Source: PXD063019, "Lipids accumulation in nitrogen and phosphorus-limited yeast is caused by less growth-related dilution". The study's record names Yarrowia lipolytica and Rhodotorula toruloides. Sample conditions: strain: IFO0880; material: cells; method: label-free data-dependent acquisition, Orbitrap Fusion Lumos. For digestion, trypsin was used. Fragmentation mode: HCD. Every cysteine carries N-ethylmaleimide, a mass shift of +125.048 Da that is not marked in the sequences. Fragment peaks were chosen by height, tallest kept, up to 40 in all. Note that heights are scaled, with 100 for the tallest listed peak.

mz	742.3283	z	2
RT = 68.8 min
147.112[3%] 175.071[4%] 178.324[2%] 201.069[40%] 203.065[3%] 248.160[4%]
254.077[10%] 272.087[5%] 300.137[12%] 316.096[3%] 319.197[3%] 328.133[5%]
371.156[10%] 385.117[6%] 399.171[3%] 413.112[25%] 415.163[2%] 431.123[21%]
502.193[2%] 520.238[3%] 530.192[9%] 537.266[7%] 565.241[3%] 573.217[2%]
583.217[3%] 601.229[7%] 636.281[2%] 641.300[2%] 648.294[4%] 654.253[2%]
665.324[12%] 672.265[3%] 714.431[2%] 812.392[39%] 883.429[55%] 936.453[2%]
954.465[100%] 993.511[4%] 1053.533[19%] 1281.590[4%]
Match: DSCVAAFQW[Dioxidation]ATK (high)
Modifications: dioxidation on W9; Calculated mass: 1482.6449 Da; Explained intensity: 81%
Peaks accounted for: {"y_1": 147.112, "a_2": 175.071, "b_2": 203.065, "y_2": 248.160, "int CV-CO": 300.137, "int SC": 316.096, "y_3": 319.197, "int CV": 328.133, "int CVA": 399.171, "b_3-H2O": 413.112, "int SCV": 415.163, "b_3": 431.123, "a_4": 502.193, "y_4-NH3": 520.238, "b_4": 530.192, "y_4": 537.266, "int AFQW[Dioxidation]": 565.241, "b_5-H2O": 583.217, "b_5": 601.229, "y_10++": 641.300, "y_5-NH3": 648.294, "b_6-H2O": 654.253, "y_5": 665.324, "b_6": 672.265, "y_6": 812.392, "y_7": 883.429, "y_8-H2O": 936.453, "y_8": 954.465, "y_9": 1053.533, "y_10": 1281.590}